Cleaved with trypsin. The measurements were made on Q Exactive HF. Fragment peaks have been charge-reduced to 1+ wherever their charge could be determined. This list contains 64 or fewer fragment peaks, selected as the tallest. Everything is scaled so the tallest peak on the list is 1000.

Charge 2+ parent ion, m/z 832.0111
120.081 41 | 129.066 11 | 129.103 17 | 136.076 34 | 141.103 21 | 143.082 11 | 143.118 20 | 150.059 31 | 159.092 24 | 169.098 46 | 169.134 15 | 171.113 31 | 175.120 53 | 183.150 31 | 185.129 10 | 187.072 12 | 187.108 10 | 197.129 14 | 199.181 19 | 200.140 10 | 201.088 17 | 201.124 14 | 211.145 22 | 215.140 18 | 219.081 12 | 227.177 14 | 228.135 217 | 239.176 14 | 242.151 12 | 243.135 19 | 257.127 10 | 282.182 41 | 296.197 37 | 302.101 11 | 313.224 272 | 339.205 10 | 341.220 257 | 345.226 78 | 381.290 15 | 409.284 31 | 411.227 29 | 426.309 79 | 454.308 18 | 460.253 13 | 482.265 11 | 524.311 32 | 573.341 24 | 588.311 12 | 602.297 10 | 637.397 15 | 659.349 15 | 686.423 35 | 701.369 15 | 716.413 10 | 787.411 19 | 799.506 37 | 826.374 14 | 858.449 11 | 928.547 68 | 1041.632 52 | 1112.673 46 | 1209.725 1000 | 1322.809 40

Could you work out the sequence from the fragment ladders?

A neutral mass of 1662.008 Da follows from the precursor at m/z 832.0111 with charge 2+.

y-ion ladder, read starting at the C-terminus, from H2O plus a proton (19.018):
y1 175.120: +156.102 = R
y3 345.226: +170.106 = a gap that fits A + V, or G + L/I (order open)
y4 460.253: +115.027 = D
y5 573.341: +113.088 = L/I
y6 686.423: +113.082 = L/I
y7 799.506: +113.083 = L/I
y8 928.547: +129.041 = E
y9 1041.632: +113.085 = L/I
y10 1112.673: +71.041 = A
y11 1209.725: +97.052 = P
y12 1322.809: +113.084 = L/I
Step from the last y ion to MH+: 340.21 = unidentified residues

b ions, from the N-terminus, starting at a proton (1.007):
b2 171.113: +170.106 = a gap that fits A + V, or G + L/I (order open)
b3 228.135: +57.022 = G
b4 341.220: +113.085 = L/I
b5 454.308: +113.088 = L/I

Sequence with mass gaps: [gap 170.106]GLLPALELLLD[gap 170.106]R. L stands for leucine or isoleucine, which have the same mass.

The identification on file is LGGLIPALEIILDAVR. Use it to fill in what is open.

Gap 170.106 -> LG (170.106)
Gap 170.106 -> AV (170.106)
Calculated mass 1662.008 Da; observed 1662.008 Da.

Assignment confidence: very high, 99%
Peak identities:
* 141.103 = int PA-CO
* 143.118 = a2
* 169.098 = int PA
* 171.113 = b2
* 175.120 = y1
* 183.150 = int IP-CO
* 185.129 = int AL
* 187.072 = int DA
* 199.181 = int LI-CO
* 200.140 = a3
* 211.145 = int IP
* 215.140 = int LE-CO
* 227.177 = int LI
* 228.135 = b3
* 243.135 = int LE
* 282.182 = int IPA
* 313.224 = a4
* 341.220 = b4
* 345.226 = y3
* 411.227 = int PALE
* 426.309 = a5
* 454.308 = b5
* 460.253 = y4
* 524.311 = int PALEI
* 573.341 = y5
* 637.397 = int PALEII
* 686.423 = y6
* 799.506 = y7
* 928.547 = y8
* 1041.632 = y9
* 1112.673 = y10
* 1209.725 = y11
* 1322.809 = y12